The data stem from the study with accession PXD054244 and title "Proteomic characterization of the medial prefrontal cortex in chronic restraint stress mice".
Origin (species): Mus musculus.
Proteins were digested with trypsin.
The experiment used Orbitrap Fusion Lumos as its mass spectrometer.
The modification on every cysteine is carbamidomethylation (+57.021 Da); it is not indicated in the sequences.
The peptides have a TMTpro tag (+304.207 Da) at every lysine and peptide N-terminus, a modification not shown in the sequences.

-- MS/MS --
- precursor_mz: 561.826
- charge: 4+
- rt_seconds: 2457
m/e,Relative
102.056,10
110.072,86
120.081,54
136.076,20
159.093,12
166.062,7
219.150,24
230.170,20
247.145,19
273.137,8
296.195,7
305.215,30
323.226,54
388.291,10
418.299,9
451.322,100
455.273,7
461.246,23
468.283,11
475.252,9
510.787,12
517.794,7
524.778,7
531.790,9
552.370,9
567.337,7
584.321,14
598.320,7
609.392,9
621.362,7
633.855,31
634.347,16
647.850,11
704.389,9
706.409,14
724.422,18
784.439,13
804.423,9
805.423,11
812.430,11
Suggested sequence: VFVHYTGWLLDGTK, probability 0.90
Theoretical neutral mass: 2243.2600 Da
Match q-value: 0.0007
Protein's organism: Mus musculus
Neutral mass: 2243.275 Da
Ion assignments: immonium H (110.072); immonium F (120.081); immonium Y (136.076); immonium W (159.093); FV-CO internal (219.150); FV internal (247.145); y(3)-H2O(2+) (296.195); whole tag (305.215); y(1) (451.322); y(2) (552.370); y(3) (609.392); b(8)(2+) (647.850); b(9)(2+) (704.389); y(4)-H2O (706.409); y(4) (724.422)